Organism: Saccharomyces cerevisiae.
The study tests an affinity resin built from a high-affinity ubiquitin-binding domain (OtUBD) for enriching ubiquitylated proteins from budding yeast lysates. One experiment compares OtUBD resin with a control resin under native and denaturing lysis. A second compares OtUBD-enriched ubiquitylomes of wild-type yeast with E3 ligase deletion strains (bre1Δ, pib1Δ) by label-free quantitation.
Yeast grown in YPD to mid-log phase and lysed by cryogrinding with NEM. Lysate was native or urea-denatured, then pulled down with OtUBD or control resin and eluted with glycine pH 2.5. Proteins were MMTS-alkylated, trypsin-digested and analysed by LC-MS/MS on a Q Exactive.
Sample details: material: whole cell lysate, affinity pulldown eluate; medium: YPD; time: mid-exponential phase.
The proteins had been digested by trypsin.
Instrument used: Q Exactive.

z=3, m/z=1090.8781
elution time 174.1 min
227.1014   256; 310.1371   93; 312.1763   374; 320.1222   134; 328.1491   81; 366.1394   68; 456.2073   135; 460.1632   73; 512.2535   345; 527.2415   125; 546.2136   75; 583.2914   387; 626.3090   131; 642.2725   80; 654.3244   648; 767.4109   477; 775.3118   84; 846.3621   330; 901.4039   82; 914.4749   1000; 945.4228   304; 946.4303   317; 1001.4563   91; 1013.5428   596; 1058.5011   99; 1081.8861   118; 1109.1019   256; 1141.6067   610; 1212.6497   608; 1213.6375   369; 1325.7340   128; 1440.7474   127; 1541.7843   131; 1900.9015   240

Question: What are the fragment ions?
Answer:
312.1763,y2+ +HR
512.2535,y4+ +AE
583.2914,y5+ +A
654.3244,y6+ +A
767.4109,y7+ +L
914.4749,y8+ +F
1013.5428,y9+ +V
1141.6067,y10+ +Q
1212.6497,y11+ +A
1325.7340,y12+ +L
1440.7474,y13+ +D
1541.7843,y14+ +T
320.1222,b3+ +FGD
546.2136,b5+ +PE
775.3118,b7+ +TQ
846.3621,b8+ +A
945.4228,b9+ +V
1058.5011,b10+ +L
227.1014,int(PE)
310.1371,int(PET-H2O)
328.1491,int(PET)
456.2073,int(PETQ)
460.1632,int(DDQT)
527.2415,int(PETQA)
626.3090,int(PETQAV)
946.4303,b9+ isotope

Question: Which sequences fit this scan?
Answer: {"FGDPETQAVLSLLDDQTDLAQVFLAAAEHR": "99%"}

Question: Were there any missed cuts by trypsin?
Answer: No site was missed.

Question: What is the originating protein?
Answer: Bifunctional purine biosynthetic protein ADE5,7 (ADE57, P07244), residues 303 to 332.